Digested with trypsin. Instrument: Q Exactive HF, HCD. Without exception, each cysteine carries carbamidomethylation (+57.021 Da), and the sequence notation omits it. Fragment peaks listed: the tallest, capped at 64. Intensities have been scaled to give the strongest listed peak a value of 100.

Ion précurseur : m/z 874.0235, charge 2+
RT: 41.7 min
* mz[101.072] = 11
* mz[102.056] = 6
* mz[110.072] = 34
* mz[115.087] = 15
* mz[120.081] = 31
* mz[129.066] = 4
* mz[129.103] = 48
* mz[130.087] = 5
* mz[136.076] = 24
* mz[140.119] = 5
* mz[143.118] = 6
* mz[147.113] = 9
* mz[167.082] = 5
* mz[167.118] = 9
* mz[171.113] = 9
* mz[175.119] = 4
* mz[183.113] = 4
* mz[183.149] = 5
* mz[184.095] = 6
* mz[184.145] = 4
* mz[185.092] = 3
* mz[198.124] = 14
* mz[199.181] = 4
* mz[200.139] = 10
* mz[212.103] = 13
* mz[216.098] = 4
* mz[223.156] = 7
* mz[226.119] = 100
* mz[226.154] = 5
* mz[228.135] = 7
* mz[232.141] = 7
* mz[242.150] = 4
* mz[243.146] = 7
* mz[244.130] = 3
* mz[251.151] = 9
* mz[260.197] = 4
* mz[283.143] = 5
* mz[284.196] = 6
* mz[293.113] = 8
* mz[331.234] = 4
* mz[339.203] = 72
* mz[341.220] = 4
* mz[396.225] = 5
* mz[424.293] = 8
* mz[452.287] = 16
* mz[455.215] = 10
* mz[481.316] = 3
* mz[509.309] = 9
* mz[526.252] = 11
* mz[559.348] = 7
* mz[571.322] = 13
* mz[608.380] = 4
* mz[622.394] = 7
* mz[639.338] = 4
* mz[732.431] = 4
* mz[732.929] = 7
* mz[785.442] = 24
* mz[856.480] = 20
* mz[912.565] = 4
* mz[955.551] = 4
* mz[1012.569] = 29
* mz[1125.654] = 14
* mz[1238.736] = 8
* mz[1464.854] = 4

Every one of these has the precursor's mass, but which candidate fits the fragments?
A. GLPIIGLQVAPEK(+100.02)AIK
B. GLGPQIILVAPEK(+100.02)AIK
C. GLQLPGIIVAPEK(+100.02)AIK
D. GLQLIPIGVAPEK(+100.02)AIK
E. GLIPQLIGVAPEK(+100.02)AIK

The answer is E, GLIPQLIGVAPEK(+100.02)AIK. b and y ions that find a matching peak: 8 for A, 9 for B, 10 for C, 11 for D and 15 for E.

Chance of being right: 90%
Other contenders: GLLPQLLGVAPEK(+100.02)AIK 10%
Explained peaks for the leading candidate:
- 147.113: y1
- 260.197: y2
- 331.234: y3
- 559.348: y4
- 785.442: y6
- 856.480: y7
- 955.551: y8
- 1012.569: y9
- 1125.654: y10
- 1238.736: y11
- 732.431: y13^2
- 171.113: b2
- 284.196: b3
- 509.309: b5
- 622.394: b6
- 129.103: y1-18
- 130.087: y1-17
- 143.118: a2
- 481.316: a5
- 228.135: int GVA
- 339.203: int IPQ
- 341.220: int IGVA
- 452.287: int LIPQ
- 455.215: int PEK(+100.02)
- 526.252: int APEK(+100.02)
- 608.380: int PQLIGV
- 639.338: int PEK(+100.02)AI
- 101.072: imm. Q
- 102.056: imm. E
- 732.929: y13^2 iso1